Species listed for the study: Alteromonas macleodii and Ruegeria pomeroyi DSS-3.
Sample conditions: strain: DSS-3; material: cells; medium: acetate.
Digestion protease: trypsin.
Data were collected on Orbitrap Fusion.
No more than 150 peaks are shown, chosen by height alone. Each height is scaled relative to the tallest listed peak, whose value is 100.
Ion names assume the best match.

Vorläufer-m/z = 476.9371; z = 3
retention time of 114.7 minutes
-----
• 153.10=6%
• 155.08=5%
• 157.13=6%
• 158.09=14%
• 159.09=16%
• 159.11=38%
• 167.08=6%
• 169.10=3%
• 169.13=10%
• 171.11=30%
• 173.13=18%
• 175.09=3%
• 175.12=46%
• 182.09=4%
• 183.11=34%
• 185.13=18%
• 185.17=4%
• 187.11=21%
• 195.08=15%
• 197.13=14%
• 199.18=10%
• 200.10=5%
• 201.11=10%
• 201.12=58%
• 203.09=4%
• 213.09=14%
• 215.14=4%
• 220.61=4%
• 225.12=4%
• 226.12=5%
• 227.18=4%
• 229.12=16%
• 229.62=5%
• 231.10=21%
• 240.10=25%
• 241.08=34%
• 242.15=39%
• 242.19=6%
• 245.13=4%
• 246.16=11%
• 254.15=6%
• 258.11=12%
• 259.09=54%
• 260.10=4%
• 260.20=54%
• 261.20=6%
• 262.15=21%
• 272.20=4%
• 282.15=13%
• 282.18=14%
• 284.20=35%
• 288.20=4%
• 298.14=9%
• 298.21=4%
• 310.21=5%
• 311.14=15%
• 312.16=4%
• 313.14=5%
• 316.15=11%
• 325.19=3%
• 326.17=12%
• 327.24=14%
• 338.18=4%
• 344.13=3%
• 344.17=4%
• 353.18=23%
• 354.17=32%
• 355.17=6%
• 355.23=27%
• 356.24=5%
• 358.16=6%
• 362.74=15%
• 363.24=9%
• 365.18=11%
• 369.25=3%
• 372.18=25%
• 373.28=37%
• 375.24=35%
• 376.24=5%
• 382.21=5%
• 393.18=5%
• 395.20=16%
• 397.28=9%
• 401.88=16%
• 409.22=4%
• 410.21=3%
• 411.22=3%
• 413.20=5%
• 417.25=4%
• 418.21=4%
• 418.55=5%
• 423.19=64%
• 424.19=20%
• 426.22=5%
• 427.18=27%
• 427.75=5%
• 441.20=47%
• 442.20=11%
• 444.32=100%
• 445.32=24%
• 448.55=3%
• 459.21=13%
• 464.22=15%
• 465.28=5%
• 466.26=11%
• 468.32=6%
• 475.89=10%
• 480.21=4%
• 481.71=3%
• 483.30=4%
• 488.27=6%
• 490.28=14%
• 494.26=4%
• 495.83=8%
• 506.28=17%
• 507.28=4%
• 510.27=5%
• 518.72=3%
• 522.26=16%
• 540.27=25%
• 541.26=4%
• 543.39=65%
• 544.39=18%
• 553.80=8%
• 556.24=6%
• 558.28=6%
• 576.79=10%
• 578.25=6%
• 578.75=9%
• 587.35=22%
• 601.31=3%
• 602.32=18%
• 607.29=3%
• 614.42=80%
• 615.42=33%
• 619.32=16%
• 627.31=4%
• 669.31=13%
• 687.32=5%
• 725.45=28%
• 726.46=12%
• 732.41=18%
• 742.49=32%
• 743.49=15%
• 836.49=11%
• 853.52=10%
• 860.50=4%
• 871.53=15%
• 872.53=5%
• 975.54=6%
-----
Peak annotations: y2 (260.20), y3 (373.28), y4 (444.32), y5 (543.39), y5 2+ (272.20), y6 (614.42), y7 (742.49), y8 (871.53), b2 (259.09), b3 (372.18), b4 (459.21), b5 (558.28), b6 (687.32), y2-H2O (242.19), y7-NH3 (725.45), y8-H2O (853.52), y8-NH3 2+ (427.75), b2-H2O (241.08), b3-H2O (354.17), b4-H2O (441.20), b5-H2O (540.27), b6-H2O (669.31), a2 (231.10), internal AVA (242.15), internal VAL (284.20), internal SVE-H2O (298.14), internal ALI (298.21), internal SVE (316.15), internal AVAL (355.23), internal VALI (397.28), b2 isotope (260.10), y2 isotope (261.20), b3-H2O isotope (355.17), internal AVAL isotope (356.24), b4-H2O isotope (442.20), y4 isotope (445.32), b5-H2O isotope (541.26), y5 isotope (544.39), y6 isotope (615.42), y7-NH3 isotope (726.46), y7 isotope (743.49), y8 isotope (872.53)
Best match: EELSVEQAVALIK
Probability correct: 99%
Mods: none | Calculated monoisotopic mass: 1427.7872 Da | Share of listed intensity explained: 45% | Observed mass: 1427.789 Da